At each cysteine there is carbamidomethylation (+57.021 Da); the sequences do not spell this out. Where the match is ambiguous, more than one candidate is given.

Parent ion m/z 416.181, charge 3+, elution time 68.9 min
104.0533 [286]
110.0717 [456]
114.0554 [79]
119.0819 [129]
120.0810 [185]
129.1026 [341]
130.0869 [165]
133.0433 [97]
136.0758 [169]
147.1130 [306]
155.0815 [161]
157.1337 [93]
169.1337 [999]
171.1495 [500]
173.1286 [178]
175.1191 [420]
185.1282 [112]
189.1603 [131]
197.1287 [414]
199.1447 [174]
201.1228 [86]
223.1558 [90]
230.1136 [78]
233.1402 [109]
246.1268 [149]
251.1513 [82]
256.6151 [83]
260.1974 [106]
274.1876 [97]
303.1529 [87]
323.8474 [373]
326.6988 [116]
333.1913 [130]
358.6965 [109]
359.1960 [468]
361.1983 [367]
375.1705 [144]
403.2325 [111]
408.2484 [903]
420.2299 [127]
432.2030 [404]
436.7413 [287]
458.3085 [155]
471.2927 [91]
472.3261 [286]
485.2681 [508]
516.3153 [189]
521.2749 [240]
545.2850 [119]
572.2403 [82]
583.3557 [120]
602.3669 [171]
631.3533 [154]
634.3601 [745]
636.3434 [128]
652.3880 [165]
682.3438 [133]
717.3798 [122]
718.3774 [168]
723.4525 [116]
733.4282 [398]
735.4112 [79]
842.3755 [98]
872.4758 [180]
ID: MCICHLPCR
P(correct): 90%
Calculated mass: 1245.5239 Da | Backbone bonds with an ion: 5 of 8
Peak annotations:
104.0533 [286] = imm(M)
110.0717 [456] = imm(H)
114.0554 [79] = ?
119.0819 [129] = ?
120.0810 [185] = ?
129.1026 [341] = ?
130.0869 [165] = ?
133.0433 [97] = imm(C(cam))
136.0758 [169] = ?
147.1130 [306] = ?
155.0815 [161] = ?
157.1337 [93] = ?
169.1337 [999] = ?
171.1495 [500] = ?
173.1286 [178] = ?
175.1191 [420] = y1
185.1282 [112] = ?
189.1603 [131] = ?
197.1287 [414] = ?
199.1447 [174] = ?
201.1228 [86] = ?
223.1558 [90] = ?
230.1136 [78] = ?
233.1402 [109] = ?
246.1268 [149] = ?
251.1513 [82] = ?
256.6151 [83] = ?
260.1974 [106] = ?
274.1876 [97] = ?
303.1529 [87] = ?
323.8474 [373] = ?
326.6988 [116] = ?
333.1913 [130] = ?
358.6965 [109] = ?
359.1960 [468] = ?
361.1983 [367] = ?
375.1705 [144] = ?
403.2325 [111] = ?
408.2484 [903] = ?
420.2299 [127] = ?
432.2030 [404] = y3
436.7413 [287] = ?
458.3085 [155] = ?
471.2927 [91] = ?
472.3261 [286] = ?
485.2681 [508] = ?
516.3153 [189] = ?
521.2749 [240] = ?
545.2850 [119] = y4
572.2403 [82] = ?
583.3557 [120] = ?
602.3669 [171] = ?
631.3533 [154] = ?
634.3601 [745] = ?
636.3434 [128] = ?
652.3880 [165] = ?
682.3438 [133] = y5
717.3798 [122] = ?
718.3774 [168] = ?
723.4525 [116] = ?
733.4282 [398] = ?
735.4112 [79] = ?
842.3755 [98] = y6
872.4758 [180] = ?

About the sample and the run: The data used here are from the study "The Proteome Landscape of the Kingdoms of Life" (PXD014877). Recorded for this sample: organism: Gallus gallus; fraction: high-pH fraction 7. Digested with trypsin. MS instrument: Q Exactive | fragmentation: HCD.